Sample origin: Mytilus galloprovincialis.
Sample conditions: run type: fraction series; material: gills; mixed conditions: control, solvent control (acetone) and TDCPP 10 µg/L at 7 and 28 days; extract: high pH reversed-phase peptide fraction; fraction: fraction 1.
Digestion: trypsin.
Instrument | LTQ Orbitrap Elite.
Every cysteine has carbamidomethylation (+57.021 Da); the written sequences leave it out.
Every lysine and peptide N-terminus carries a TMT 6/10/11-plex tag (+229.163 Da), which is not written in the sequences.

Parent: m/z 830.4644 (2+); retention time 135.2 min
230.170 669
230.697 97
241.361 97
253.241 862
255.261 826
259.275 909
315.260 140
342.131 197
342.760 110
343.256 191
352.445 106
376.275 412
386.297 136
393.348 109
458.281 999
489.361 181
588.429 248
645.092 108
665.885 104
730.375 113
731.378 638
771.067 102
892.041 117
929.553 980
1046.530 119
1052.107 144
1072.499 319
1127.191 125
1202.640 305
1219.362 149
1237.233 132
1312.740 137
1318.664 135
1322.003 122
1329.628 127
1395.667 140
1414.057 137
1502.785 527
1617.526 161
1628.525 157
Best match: LN[+0.9840]GTDPEDVIK
Chance of being right: 0.99
Mods: deamidation on N2; Explained intensity: 46%; Bond coverage: 6 of 10; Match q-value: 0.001; Taxon: Mytilus galloprovincialis
Matched peaks:
230.170 669 tag ion
230.697 97 n/a
241.361 97 n/a
253.241 862 n/a
255.261 826 n/a
259.275 909 n/a
315.260 140 a1
342.131 197 internal-DPE
342.760 110 n/a
343.256 191 b1
352.445 106 n/a
376.275 412 y1
386.297 136 n/a
393.348 109 n/a
458.281 999 b2
489.361 181 y2
588.429 248 y3
645.092 108 n/a
665.885 104 n/a
730.375 113 n/a
731.378 638 b5
771.067 102 n/a
892.041 117 n/a
929.553 980 y6
1046.530 119 n/a
1052.107 144 n/a
1072.499 319 b8
1127.191 125 n/a
1202.640 305 y9
1219.362 149 n/a
1237.233 132 n/a
1312.740 137 n/a
1318.664 135 n/a
1322.003 122 n/a
1329.628 127 n/a
1395.667 140 n/a
1414.057 137 n/a
1502.785 527 n/a
1617.526 161 n/a
1628.525 157 n/a